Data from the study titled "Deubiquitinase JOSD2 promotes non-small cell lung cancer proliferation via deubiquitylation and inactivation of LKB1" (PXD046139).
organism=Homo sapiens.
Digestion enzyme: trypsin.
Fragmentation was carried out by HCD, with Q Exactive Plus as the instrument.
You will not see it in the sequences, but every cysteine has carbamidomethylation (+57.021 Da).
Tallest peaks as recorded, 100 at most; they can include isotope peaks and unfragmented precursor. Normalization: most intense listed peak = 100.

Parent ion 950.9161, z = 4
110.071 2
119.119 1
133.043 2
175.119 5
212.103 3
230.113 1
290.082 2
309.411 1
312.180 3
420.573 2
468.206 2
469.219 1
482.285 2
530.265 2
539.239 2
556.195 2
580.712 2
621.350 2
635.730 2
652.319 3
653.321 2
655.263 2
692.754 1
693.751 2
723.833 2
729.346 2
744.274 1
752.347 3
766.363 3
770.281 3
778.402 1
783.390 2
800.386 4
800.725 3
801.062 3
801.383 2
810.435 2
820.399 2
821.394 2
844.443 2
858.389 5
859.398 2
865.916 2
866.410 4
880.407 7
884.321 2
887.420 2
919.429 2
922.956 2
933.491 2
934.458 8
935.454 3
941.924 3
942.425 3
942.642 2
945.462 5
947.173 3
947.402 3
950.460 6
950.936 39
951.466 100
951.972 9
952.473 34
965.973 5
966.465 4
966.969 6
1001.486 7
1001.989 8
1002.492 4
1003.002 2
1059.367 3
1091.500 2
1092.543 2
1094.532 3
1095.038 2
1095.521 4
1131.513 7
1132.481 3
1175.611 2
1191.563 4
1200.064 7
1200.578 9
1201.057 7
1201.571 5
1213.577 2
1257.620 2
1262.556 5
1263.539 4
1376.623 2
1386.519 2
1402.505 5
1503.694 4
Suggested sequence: GNSHCVDCETQNPNWASLNLGALMCIECSGIHR (0.99)
Modifications: only the fixed ones; Chemical formula: C154H242N50O53S5; Precursor error: -0.8 ppm; Explained intensity: 27%; Cleavages seen: 19 of 32; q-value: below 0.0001; Order not shown by the fragments: G1-C5, C8-E9, Q11-N12, P13-N14, S17-L18, N19-L20, A22-L23, C25-I26, C28-S29, G30-I31
Ions assigned: 1001.989: y18 2+ isotope | 1200.064: y21 2+ | 1001.486: y18 2+ | 1131.513: y9 | 1262.556: y10 | 965.973: y17 2+ | 858.389: y7 | 175.119: y1 | 1402.505: b12 | 1191.563: y21-NH3 2+ | 1503.694: y13 | 800.386: y21 3+ | 1002.492: y18 2+ 2nd isotope | 801.062: y21 3+ 2nd isotope | 800.725: y21 3+ isotope | 312.180: y2 | 212.103: int(NP) | 752.347: y13 2+ | 1094.532: y19 2+ | 770.281: b7 | 1059.367: b9 | 859.398: y7 isotope | 1095.038: y19 2+ isotope | 729.346: y6 | 655.263: b6 | 556.195: b5 | 1003.002: y18 2+ 3rd isotope | 865.916: y15 2+ | 133.043: Imm-C(cam) | 723.833: y12 2+ | 110.071: Imm-H | 580.712: b10 2+ | 635.730: b11-H2O 2+ | 482.285: y4 | 290.082: int(CE) | 692.754: b12-H2O 2+ | 469.219: int(PNWA) | 230.113: int(TQ)